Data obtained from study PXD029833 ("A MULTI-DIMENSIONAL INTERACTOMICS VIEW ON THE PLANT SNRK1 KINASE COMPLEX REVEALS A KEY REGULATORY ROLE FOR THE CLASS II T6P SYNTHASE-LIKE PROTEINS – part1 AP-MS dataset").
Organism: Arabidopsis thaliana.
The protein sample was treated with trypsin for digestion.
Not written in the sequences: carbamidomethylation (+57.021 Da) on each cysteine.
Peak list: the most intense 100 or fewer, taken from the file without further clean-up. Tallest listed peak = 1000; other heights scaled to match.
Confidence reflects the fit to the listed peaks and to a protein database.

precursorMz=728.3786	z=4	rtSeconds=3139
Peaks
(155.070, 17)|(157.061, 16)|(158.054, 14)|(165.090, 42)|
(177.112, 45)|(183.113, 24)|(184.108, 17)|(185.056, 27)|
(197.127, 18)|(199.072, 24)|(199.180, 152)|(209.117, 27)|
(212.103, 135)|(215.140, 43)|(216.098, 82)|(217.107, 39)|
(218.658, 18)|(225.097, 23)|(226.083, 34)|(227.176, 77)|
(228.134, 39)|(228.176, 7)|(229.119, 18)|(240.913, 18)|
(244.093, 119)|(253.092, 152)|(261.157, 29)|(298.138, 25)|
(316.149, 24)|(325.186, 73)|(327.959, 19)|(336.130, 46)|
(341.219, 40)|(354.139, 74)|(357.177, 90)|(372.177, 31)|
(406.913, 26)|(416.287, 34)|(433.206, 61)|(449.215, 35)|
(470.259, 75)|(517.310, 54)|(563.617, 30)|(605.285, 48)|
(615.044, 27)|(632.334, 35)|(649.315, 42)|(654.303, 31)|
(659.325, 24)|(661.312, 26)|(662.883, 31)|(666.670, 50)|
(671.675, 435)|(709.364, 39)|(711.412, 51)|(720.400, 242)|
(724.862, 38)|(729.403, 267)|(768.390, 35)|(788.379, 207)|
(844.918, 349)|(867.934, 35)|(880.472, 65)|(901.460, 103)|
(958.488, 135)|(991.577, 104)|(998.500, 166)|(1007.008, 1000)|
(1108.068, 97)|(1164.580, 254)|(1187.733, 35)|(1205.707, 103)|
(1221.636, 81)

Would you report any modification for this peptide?
No.

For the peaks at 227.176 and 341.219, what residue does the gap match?
Measured gap 114.043 versus residue mass 114.043: a match to asparagine (N).

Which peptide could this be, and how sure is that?
#1 ILNEIDSLPNILEEIAKEDEDKQNK (high)

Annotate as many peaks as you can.
184.108 internal PN-CO | 199.180 a2 | 212.103 internal PN | 216.098 internal NE-CO | 226.083 internal NE-H2O | 227.176 b2 | 228.134 internal LN | 229.119 internal ID | 244.093 internal NE | 261.157 y2 | 298.138 internal IDS-H2O | 316.149 internal IDS | 325.186 internal LPN | 341.219 b3 | 357.177 internal LNE | 372.177 internal LEE | 470.259 b4 | 517.310 y4 | 563.617 y14 3+ | 632.334 y5 | 659.325 y11 2+ | 671.675 y17 3+ | 709.364 y18 3+ | 788.379 y13 2+ | 844.918 y14 2+ | 880.472 b8-H2O | 901.460 y15 2+ | 958.488 y16 2+ | 998.500 y17-NH3 2+ | 1007.008 y17 2+ | 1164.580 y20 2+

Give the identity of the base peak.
m/z 1007.008 is identified as y17 2+, representing the last 17 residues (PNILEEIAKEDEDKQNK), charge 2+.